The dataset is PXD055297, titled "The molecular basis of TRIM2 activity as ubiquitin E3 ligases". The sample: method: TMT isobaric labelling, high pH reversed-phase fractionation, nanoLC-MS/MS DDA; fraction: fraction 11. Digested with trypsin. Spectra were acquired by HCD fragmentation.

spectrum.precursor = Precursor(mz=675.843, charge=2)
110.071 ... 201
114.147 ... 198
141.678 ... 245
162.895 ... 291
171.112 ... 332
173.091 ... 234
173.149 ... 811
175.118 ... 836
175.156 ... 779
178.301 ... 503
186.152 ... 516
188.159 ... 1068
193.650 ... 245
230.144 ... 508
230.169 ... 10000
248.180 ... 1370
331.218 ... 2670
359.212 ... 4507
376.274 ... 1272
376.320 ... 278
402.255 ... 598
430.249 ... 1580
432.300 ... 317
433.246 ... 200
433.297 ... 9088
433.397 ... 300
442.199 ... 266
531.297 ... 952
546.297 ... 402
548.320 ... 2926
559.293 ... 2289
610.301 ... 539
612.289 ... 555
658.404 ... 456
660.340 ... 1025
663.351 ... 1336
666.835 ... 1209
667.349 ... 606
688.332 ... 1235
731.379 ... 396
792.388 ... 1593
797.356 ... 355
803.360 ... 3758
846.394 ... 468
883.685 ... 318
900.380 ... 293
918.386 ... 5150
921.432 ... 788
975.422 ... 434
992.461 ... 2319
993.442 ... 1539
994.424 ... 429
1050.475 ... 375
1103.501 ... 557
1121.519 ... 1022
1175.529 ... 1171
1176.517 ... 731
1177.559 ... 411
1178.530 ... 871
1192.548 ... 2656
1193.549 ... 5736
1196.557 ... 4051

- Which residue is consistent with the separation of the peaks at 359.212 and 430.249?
  The separation is 71.037, consistent with alanine (A) at residue mass 71.037.

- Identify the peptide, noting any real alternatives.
  1) [TMT6plex]-EAEEDDGK[TMT6plex], 99%

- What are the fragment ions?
  230.17: tag ion; 331.22: a1; 359.21: b1; 376.27: y1; 402.26: a2; 430.25: b2; 433.30: y2; 531.30: a3; 548.32: y3; 559.29: b3; 660.34: a4; 663.35: y4; 666.84: precursor-H2O²⁺; 688.33: b4; 792.39: y5; 803.36: b5; 900.38: b6-H2O; 918.39: b6; 921.43: y6; 992.46: y7

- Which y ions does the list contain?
  y1, y2, y3, y4, y5, y6 and y7.